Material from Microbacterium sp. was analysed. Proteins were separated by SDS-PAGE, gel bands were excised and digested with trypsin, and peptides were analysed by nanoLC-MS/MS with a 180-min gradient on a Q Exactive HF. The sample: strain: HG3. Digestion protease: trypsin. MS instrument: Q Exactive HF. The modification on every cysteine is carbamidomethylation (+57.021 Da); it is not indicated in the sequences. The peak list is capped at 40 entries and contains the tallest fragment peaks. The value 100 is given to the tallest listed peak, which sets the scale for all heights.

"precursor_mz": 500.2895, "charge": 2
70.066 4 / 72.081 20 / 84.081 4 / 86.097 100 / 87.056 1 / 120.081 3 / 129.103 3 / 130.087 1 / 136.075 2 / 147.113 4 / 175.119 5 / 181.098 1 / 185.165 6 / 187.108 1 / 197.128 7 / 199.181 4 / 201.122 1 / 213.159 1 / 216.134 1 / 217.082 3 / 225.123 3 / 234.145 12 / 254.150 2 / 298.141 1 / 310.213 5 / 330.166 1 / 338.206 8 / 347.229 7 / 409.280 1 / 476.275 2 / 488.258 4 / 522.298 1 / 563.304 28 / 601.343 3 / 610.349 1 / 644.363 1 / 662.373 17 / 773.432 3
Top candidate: (-17.03)-QLIVSELSK - 99%
Theoretical neutral mass: 998.5648 Da | Intensity explained: 87% | Bonds covered: 7 of 8 | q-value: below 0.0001 | Precursor neutral mass: 998.564 Da | Stretches of unproven order: Q1-L2
Peak annotations: immonium V (72.081); immonium K-NH3 (84.081); immonium L/I (86.097); y1-H2O (129.103); y1-NH3 (130.087); y1 (147.113); internal IV-CO (185.165); internal VS (187.108); a2 (197.128); internal LS (201.122); internal IV (213.159); y2-H2O (216.134); internal SE (217.082); b2 (225.123); y2 (234.145); a3 (310.213); internal SEL (330.166); b3 (338.206); y3 (347.229); y4 (476.275); y5 (563.304); y6-H2O (644.363); y6 (662.373)